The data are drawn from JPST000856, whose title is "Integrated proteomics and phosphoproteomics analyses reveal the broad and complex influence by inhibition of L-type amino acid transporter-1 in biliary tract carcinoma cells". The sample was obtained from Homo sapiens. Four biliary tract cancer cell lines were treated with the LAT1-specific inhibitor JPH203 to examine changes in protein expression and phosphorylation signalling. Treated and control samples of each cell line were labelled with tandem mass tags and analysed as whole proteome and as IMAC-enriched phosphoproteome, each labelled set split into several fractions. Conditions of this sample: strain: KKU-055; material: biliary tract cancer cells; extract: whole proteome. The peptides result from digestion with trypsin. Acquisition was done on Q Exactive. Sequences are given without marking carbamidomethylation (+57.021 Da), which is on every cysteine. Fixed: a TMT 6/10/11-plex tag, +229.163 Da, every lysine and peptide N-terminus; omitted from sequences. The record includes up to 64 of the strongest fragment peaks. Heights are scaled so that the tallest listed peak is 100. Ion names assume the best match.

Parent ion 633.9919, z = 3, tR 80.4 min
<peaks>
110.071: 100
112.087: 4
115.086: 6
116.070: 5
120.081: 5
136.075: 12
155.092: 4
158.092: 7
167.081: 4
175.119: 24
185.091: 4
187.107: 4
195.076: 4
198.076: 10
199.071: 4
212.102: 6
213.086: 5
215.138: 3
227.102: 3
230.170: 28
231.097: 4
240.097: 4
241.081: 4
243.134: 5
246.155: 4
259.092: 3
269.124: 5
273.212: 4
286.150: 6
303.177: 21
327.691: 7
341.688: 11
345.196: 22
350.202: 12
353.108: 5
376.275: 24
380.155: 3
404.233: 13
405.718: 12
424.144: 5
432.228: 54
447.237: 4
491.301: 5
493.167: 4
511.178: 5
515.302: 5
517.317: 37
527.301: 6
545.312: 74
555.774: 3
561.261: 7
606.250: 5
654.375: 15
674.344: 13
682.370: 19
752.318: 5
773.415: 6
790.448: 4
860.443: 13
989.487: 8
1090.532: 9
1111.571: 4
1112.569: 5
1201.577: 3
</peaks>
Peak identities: immonium H 110.071 | immonium R-NH3 112.087 | y(1)-NH3 158.092 | y(1) 175.119 | int SV 187.107 | int TE-H2O 213.086 | int LE-CO 215.138 | whole tag 230.170 | int TE 231.097 | int EE-H2O 241.081 | int LE 243.134 | int EE 259.092 | y(2)-NH3 286.150 | y(2) 303.177 | b(4)^2+ 341.688 | b(1) 345.196 | a(2) 404.233 | b(5)^2+ 405.718 | b(2) 432.228 | b(6)-H2O^2+ 447.237 | a(3) 517.317 | b(3)-H2O 527.301 | b(3) 545.312 | y(4) 561.261 | a(4) 654.375 | y(5) 674.344 | b(4) 682.370 | y(6) 773.415 | y(7) 860.443 | y(8) 989.487 | y(9) 1090.532 | y(10)-NH3 1201.577
Interpretation: DSLHQTESVLEEQR (firm)
Mods: only the fixed ones; Monoisotopic mass: 1898.9537 Da; Explained intensity: 75%; Bond coverage: 12 of 13; Species: Homo sapiens